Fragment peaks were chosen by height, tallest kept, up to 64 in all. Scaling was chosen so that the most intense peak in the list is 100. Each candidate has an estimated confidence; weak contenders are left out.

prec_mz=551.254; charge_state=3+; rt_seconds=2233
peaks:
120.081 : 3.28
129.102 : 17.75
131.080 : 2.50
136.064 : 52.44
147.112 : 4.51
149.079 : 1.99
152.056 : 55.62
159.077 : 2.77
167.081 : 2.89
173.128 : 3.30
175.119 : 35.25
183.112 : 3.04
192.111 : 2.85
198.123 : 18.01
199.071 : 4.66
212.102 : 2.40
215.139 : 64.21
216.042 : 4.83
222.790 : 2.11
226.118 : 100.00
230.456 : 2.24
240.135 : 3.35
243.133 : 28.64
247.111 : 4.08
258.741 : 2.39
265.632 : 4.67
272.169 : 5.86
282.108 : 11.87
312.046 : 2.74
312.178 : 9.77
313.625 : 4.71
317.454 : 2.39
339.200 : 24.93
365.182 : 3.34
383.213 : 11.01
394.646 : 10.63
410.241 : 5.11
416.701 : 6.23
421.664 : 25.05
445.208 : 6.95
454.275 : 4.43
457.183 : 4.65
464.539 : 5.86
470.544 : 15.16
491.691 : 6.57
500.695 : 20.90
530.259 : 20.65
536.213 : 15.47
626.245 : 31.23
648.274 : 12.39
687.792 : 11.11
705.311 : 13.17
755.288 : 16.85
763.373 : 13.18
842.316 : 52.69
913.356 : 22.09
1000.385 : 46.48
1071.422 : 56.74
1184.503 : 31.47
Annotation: y1 +R = 175.119, y2 +H = 312.178, y3 +A = 383.213, y3++ = 192.111, y4 +Y[Phospho] = 626.245, y4++ = 313.625, y5 +E = 755.288, y6 +S = 842.316, y6++ = 421.664, y7 +A = 913.356, y7++ = 457.183, y8 +S = 1000.385, y8++ = 500.695, y9 +A = 1071.422, y9++ = 536.213, y10 +I = 1184.503, y12++ +PQ = 705.311, y12+++ = 470.544, b2 +LE = 243.133, y8-H2O++ = 491.691, y11-NH3++ = 648.274, a2 = 215.139, int. AS-CO = 131.080, int. AS = 159.077, int. PQ-CO = 198.123, int. PQ = 226.118, int. PQI = 339.200, int. PQIA = 410.241, immonium Y(ph) = 216.042
Ranking: {"LEPQIASASEY[Phospho]AHR": 0.99}
Theoretical neutral mass: 1650.7403 Da | Share of listed intensity explained: 71% | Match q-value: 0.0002 | Protein match: Perilipin-3 (PLIN3, O60664) | Residues: 85-98 | Taxon: Homo sapiens

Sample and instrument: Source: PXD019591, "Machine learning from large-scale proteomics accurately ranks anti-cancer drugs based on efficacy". The sample was taken from Homo sapiens. Recorded for this sample: material: cancer cell line. The digesting enzyme was trypsin. Recorded on Q Exactive Plus.